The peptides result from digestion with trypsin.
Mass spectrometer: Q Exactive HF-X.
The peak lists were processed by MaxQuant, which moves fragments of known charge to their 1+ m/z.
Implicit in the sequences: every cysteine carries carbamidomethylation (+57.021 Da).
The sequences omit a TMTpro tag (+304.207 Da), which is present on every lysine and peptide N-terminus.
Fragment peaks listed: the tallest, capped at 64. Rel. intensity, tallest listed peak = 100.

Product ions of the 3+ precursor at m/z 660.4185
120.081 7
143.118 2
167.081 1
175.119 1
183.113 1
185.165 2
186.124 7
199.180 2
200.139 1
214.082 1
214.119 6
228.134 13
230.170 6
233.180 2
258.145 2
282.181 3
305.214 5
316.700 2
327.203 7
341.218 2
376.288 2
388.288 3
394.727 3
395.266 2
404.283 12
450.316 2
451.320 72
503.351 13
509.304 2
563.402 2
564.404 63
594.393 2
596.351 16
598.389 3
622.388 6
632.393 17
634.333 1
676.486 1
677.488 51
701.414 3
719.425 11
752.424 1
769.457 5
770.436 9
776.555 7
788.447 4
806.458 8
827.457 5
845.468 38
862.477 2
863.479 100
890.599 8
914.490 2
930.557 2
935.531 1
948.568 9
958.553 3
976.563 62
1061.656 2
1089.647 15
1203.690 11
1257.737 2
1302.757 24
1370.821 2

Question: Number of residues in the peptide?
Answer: 13 amino acid residues.

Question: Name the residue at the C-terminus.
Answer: Lysine, K.

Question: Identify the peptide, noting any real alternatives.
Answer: VVESSGILNVLIK
Probability: 0.99
Next best: none

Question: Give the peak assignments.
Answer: internal NV-28 = 186.124 | internal LN-28 = 200.139 | internal NV = 214.119 | internal LN = 228.134 | internal SGI = 258.145 | intact tag = 305.214 | internal LNV = 327.203 | internal ILN = 341.218 | a1 = 376.288 | b1 = 404.283 | y1 = 451.320 | b2 = 503.351 | y2 = 564.404 | b3 = 632.393 | y3 = 677.488 | b4-18 = 701.414 | b4 = 719.425 | y4 = 776.555 | b5-18 = 788.447 | b5 = 806.458 | b6-18 = 845.468 | b6 = 863.479 | y5 = 890.599 | a7 = 948.568 | b7-18 = 958.553 | b7 = 976.563 | a8 = 1061.656 | b8 = 1089.647 | b9 = 1203.690 | b10 = 1302.757

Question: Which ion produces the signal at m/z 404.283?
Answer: The ion at m/z 404.283 is b1, corresponding to the first residue (V), charge 1+.

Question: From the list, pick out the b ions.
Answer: b1, b2, b3, b4, b5, b6, b7, b8, b9 and b10.

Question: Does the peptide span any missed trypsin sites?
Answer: No, none.

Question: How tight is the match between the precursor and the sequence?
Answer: Against the calculated m/z of 660.4181, the error is +0.7 ppm.